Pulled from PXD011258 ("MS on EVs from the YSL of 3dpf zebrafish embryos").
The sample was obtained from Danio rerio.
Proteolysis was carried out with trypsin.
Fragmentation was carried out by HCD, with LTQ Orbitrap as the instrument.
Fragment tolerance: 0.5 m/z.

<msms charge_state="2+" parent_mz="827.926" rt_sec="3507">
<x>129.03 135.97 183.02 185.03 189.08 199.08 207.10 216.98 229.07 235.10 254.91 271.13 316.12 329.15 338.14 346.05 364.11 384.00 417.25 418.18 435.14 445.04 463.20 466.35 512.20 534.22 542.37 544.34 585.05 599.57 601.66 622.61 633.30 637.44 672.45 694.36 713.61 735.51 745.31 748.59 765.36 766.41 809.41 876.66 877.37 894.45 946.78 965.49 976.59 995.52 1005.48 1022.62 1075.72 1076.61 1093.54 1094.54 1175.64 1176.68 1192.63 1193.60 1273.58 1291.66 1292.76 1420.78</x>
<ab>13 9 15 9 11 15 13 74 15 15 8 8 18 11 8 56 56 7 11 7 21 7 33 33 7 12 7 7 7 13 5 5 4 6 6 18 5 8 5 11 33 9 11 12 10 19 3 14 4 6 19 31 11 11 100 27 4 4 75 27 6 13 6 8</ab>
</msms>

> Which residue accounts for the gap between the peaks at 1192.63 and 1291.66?
Observed difference: 99.03. Matching residue: valine (V). Residue mass: 99.07.

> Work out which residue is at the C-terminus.
Lysine, K.

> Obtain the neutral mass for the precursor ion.
In daltons, 1653.837, from (m/z − 1.00728) × 2.

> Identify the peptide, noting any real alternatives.
FSEVVAQEALDRYK
Assignment confidence: very strong, 99%

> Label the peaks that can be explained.
129.03 y1-H2O; 135.97 Y immonium; 207.10 a2; 216.98 b2-H2O; 235.10 b2; 346.05 b3-H2O; 364.11 b3; 435.14 a4; 445.04 b4-H2O; 463.20 b4; 466.35 y3; 534.22 a5; 544.34 b5-H2O; 633.30 b6; 637.44 y11-H2O 2+; 694.36 y5; 765.36 y6; 766.41 y6 M+1; 877.37 y7-NH3; 894.45 y7; 1005.48 y8-NH3; 1022.62 y8; 1093.54 y9; 1094.54 y9 M+1; 1175.64 y10-NH3; 1192.63 y10; 1193.60 y10 M+1; 1273.58 y11-H2O; 1291.66 y11; 1292.76 y11 M+1; 1420.78 y12